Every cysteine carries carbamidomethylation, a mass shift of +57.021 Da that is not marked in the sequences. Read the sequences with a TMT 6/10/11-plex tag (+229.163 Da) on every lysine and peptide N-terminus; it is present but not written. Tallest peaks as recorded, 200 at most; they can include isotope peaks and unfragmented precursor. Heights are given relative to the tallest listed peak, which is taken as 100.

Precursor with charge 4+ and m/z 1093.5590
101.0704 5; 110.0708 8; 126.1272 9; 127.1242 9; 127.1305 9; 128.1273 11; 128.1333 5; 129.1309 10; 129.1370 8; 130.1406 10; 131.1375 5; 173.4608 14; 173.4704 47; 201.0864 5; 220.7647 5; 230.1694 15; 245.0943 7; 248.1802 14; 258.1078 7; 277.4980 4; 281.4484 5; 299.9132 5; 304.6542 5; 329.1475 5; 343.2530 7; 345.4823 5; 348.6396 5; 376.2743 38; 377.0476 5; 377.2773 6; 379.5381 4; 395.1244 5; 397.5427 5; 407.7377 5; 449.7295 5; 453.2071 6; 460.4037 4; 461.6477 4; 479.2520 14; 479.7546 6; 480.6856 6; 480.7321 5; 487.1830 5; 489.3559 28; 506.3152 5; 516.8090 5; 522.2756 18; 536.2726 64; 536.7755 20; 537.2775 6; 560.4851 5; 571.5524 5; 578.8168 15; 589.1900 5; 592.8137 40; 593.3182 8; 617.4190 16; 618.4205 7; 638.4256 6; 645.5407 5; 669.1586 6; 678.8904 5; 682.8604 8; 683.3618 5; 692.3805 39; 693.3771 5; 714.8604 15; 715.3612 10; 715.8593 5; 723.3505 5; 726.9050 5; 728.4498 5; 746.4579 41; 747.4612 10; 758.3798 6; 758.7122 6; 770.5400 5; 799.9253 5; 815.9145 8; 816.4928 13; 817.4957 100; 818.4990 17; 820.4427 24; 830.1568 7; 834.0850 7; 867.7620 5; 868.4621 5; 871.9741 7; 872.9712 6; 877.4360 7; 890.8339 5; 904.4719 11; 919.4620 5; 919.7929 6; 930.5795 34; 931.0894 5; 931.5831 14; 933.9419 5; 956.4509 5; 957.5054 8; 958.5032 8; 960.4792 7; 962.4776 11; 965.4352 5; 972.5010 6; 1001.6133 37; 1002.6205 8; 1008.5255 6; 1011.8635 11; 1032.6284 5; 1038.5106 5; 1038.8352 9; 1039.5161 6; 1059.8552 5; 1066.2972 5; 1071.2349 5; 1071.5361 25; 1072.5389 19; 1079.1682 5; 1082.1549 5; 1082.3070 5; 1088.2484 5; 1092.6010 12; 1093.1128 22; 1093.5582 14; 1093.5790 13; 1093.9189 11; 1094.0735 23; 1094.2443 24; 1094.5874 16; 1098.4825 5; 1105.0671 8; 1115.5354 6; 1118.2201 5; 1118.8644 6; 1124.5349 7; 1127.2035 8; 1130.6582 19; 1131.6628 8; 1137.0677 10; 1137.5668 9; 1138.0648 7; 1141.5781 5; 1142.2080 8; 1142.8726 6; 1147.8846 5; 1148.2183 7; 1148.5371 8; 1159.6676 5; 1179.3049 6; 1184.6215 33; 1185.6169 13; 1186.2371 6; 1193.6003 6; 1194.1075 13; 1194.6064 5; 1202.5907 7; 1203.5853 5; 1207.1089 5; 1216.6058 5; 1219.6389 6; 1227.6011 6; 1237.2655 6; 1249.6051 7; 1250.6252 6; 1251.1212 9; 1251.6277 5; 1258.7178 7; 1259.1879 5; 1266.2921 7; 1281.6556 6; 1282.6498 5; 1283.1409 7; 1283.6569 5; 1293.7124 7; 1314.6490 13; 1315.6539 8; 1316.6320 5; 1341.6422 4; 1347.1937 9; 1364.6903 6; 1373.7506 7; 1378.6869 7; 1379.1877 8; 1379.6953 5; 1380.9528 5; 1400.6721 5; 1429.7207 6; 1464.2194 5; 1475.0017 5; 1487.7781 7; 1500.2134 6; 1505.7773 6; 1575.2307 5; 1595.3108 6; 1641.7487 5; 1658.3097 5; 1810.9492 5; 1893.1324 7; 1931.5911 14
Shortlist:
  IYADQHNIPM(ox)PPLAHAEELNQQQNDQEAIAEQLK: 99%
Mods: oxidation on M10; Precursor mass error: +1.4 ppm; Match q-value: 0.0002; Measured neutral mass: 4370.207 Da; Stretches of unproven order: A3-D4, P11-L13, A14-H15, A16-E18
Annotated peaks: 376.2743 y(1); 489.3559 y(2); 617.4190 y(3); 746.4579 y(4); 817.4957 y(5); 930.5795 y(6); 1001.6133 y(7); 1130.6582 y(8); 1258.7178 y(9); 1373.7506 y(10); 1487.7781 y(11); 343.2530 b(1); 506.3152 b(2); 692.3805 b(4); 820.4427 b(5); 957.5054 b(6); 479.2520 b(6) 2+; 1071.5361 b(7); 536.2726 b(7) 2+; 1184.6215 b(8); 592.8137 b(8) 2+; 1281.6556 b(9); 714.8604 b(10) 2+; 868.4621 b(13) 2+; 972.5010 b(15) 2+; 1137.0677 b(18) 2+; 758.3798 b(18) 3+; 1193.6003 b(19) 2+; 1250.6252 b(20) 2+; 834.0850 b(20) 3+; 1314.6490 b(21) 2+; 1378.6869 b(22) 2+; 919.4620 b(22) 3+; 1038.5106 b(25) 3+; 1147.8846 b(28) 3+; 728.4498 y(4)-H2O; 799.9253 y(12)-NH3 2+; 1093.5582 p 4+; 201.0864 internal AE; 245.0943 internal PM(ox); 258.1078 internal QE; 329.1475 internal QEA; 101.0704 imm Q; 110.0708 imm H; 230.1694 tag ion; 126.1272 reporter ion; 127.1242 reporter ion; 127.1305 reporter ion; 128.1273 reporter ion; 128.1333 reporter ion; 129.1309 reporter ion; 129.1370 reporter ion; 130.1406 reporter ion; 131.1375 reporter ion; 377.2773 y(1) isotope; 479.7546 b(6) 2+ isotope; 536.7755 b(7) 2+ isotope; 537.2775 b(7) 2+ 2nd isotope; 593.3182 b(8) 2+ isotope; 618.4205 y(3) isotope; 715.3612 b(10) 2+ isotope; 715.8593 b(10) 2+ 2nd isotope; 747.4612 y(4) isotope; 758.7122 b(18) 3+ isotope; 818.4990 y(5) isotope; 919.7929 b(22) 3+ isotope; 931.5831 y(6) isotope; 958.5032 b(6) isotope; 1002.6205 y(7) isotope; 1072.5389 b(7) isotope; 1131.6628 y(8) isotope; 1137.5668 b(18) 2+ isotope; 1138.0648 b(18) 2+ 2nd isotope; 1148.2183 b(28) 3+ isotope; 1185.6169 b(8) isotope; 1194.1075 b(19) 2+ isotope; 1194.6064 b(19) 2+ 2nd isotope; 1251.1212 b(20) 2+ isotope; 1251.6277 b(20) 2+ 2nd isotope; 1282.6498 b(9) isotope; 1283.6569 b(9) 2nd isotope; 1379.1877 b(22) 2+ isotope; 1379.6953 b(22) 2+ 2nd isotope

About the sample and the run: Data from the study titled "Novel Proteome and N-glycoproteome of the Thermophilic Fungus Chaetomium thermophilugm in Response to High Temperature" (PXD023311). Sample from Thermochaetoides thermophila. The peptides come from proteins digested with trypsin. Instrument: Q Exactive Plus; fragmentation: HCD.